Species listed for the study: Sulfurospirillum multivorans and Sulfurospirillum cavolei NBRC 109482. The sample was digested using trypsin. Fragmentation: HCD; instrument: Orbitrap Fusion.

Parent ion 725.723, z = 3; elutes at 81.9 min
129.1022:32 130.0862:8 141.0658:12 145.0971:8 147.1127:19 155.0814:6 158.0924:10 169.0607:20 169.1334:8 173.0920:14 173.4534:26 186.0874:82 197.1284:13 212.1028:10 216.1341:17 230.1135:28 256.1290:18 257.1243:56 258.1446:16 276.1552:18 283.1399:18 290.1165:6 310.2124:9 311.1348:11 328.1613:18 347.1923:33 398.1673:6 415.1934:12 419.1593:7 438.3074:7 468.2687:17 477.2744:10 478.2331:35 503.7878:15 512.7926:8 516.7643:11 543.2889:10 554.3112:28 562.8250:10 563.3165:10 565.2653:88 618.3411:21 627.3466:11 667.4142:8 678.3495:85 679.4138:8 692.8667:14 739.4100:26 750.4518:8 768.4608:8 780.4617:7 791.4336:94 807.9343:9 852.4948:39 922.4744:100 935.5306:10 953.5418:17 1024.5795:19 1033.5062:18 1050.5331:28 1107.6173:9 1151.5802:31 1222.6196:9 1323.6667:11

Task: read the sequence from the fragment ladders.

Precursor (3+) at m/z 725.723: neutral mass 2174.147 Da.

y ions in order from the C-terminus, measured from water plus a proton (19.018):
y1 147.1127: +128.0949 = K
y2 276.1552: +129.0425 = E
y3 347.1923: +71.0371 = A
y4 478.2331: +131.0408 = M
y5 565.2653: +87.0322 = S
y6 678.3495: +113.0842 = L/I
y7 791.4336: +113.0841 = L/I
y8 922.4744: +131.0408 = M
y9 1050.5331: +128.0587 = Q
y10 1151.5802: +101.0471 = T
y11 1222.6196: +71.0394 = A
y12 1323.6667: +101.0471 = T
Gap from the last y ion to MH+: 851.49 = residues not identified by this step

The b-ion series, read from the N-terminus, with a start of 1.007 (one proton):
b2 186.0874: +185.0801 = a gap that could be A + N, or G + Q
b3 257.1243: +71.0369 = A
b4 328.1613: +71.0370 = A
b5 415.1934: +87.0321 = S
b6 543.2889: +128.0955 = K
b8 739.4100: +196.1211 = a gap that could be P + V
b9 852.4948: +113.0848 = L/I
b10 953.5418: +101.0470 = T
b11 1024.5795: +71.0377 = A

What the steps support is <gap 185.0801>AASK<gap 196.1211>LTATQMLLSMAEK; they leave the rest open. Read L as L or I.

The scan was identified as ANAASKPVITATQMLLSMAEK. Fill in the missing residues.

The gap of 185.0801 is AN, calculated 185.080.
The gap of 196.1211 is PV, calculated 196.121.
Its calculated mass is 2174.144 Da, and the precursor gives 2174.147.

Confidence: confident
Fragment assignments: 129.1022 -> y1-H2O; 130.0862 -> y1-NH3; 145.0971 -> TA-CO internal; 147.1127 -> y1; 155.0814 -> TA-H2O internal; 158.0924 -> a2; 169.0607 -> b2-NH3; 169.1334 -> PV-CO internal; 173.0920 -> TA internal; 186.0874 -> b2; 197.1284 -> PV internal; 212.1028 -> TQ-H2O internal; 216.1341 -> SK internal; 230.1135 -> TQ internal; 257.1243 -> b3; 258.1446 -> y2-H2O; 276.1552 -> y2; 283.1399 -> y5 2+; 290.1165 -> SMA internal; 310.2124 -> PVI internal; 311.1348 -> b4-NH3; 328.1613 -> b4; 347.1923 -> y3; 398.1673 -> b5-NH3; 415.1934 -> b5; 419.1593 -> SMAE internal; 438.3074 -> KPVI internal; 468.2687 -> b10-H2O 2+; 477.2744 -> b10 2+; 478.2331 -> y4; 503.7878 -> b11-H2O 2+; 512.7926 -> b11 2+; 516.7643 -> y9-H2O 2+; 543.2889 -> b6; 554.3112 -> b12-H2O 2+; 563.3165 -> b12 2+; 565.2653 -> y5; 618.3411 -> b13-H2O 2+; 627.3466 -> b13 2+; 678.3495 -> y6; 692.8667 -> b14 2+; 739.4100 -> b8; 791.4336 -> y7; 807.9343 -> y15-H2O 2+; 852.4948 -> b9; 922.4744 -> y8; 935.5306 -> b10-H2O; 953.5418 -> b10; 1024.5795 -> b11; 1033.5062 -> y9-NH3; 1050.5331 -> y9; 1107.6173 -> b12-H2O; 1151.5802 -> y10; 1222.6196 -> y11; 1323.6667 -> y12